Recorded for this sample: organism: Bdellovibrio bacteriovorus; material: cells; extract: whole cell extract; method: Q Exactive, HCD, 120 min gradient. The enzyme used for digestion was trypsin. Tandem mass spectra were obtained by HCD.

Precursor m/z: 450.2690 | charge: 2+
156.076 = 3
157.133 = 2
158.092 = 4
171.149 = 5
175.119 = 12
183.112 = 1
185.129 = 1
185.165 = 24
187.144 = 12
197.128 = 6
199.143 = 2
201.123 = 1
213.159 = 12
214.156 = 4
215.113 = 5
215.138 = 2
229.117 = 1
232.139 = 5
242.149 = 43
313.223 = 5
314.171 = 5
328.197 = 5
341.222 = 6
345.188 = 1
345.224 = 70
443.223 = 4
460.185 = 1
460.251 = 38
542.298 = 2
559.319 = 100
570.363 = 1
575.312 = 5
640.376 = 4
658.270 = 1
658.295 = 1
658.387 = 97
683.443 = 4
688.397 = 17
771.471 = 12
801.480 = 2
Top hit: GAIVVDLGR (0.99)
Molecular formula: C39H70N12O12
Calculated monoisotopic mass: 898.5236 Da
Explained intensity: 87%
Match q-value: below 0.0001
Source protein: Transcription termination/antitermination protein NusA (nusA, A0A150WBV4)
Residues: 154-162
Species: Bdellovibrio bacteriovorus
Precursor neutral mass: 898.523 Da
Order not fixed by the main ion series: G1-A2
Peak annotations:
AI-CO internal 157.13
y(1)-NH3 158.09
VV-CO internal 171.15
y(1) 175.12
AI internal 185.13
IV-CO internal 185.17
VV internal 199.14
DL-CO internal 201.12
IV internal 213.16
a(3) 214.16
y(2)-NH3 215.11
DL internal 229.12
y(2) 232.14
b(3) 242.15
VVD internal 314.17
y(3)-NH3 328.20
y(3) 345.22
y(4)-NH3 443.22
y(4) 460.25
y(5)-NH3 542.30
y(5) 559.32
y(6)-H2O 640.38
y(6) 658.39
y(7) 771.47